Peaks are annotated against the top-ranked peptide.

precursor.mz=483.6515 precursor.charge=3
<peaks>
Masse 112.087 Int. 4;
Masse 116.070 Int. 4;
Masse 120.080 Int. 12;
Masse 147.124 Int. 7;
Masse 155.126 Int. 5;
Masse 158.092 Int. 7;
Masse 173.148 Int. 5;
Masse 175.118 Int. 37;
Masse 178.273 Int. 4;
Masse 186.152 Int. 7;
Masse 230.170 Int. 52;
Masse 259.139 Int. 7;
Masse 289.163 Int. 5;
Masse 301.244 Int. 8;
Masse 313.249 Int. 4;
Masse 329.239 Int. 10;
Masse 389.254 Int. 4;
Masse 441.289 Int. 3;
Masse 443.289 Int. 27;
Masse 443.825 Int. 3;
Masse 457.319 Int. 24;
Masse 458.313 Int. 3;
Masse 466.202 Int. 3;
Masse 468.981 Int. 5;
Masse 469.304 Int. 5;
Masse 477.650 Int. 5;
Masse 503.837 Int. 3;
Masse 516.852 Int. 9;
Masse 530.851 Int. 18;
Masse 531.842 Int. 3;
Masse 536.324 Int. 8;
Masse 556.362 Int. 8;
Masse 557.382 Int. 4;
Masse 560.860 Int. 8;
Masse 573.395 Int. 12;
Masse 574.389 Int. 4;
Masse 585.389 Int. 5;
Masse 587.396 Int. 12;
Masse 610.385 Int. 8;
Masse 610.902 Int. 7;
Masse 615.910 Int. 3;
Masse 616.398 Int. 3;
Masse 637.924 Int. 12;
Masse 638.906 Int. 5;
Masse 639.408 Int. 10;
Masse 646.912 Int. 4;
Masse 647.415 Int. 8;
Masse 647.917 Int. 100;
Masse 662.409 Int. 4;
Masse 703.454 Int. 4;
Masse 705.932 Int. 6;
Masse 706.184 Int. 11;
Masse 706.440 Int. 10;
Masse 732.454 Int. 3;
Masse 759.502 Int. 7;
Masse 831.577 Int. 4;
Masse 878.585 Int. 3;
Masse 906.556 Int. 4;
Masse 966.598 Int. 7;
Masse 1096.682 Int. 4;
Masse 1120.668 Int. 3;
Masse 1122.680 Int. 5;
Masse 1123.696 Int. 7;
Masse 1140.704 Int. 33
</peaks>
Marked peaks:
112.09 imm R-NH3
120.08 imm F
158.09 y1-NH3
175.12 y1
230.17 cleaved tag
259.14 y2-NH3
301.24 a1
329.24 b1
389.25 y3
443.29 b2
457.32 b4 2+
477.65 prec-H2O 3+
503.84 y6 2+
530.85 b5 2+
536.32 y4
556.36 b3
560.86 y7 2+
587.40 b6 2+
637.92 b7 2+
Candidate peptides:
1. [TMT6plex]-VNLK[TMT6plex]FLTR: 99%
Chemical formula: C62[13C]8H119N15[15N]2O15; Calculated monoisotopic mass: 1447.9281 Da; Precursor mass error: +3.2 ppm; Bond coverage: 7 of 7; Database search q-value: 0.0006; Source protein: Active regulator of SIRT1 (RPS19BP1, Q86WX3); Position in protein: 74-81; Organism: Homo sapiens

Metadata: Organisms in this study: Homo sapiens and Rattus norvegicus. The peptides come from proteins digested with Arg-C. Spectra were acquired by HCD fragmentation; the instrument was Orbitrap Fusion Lumos.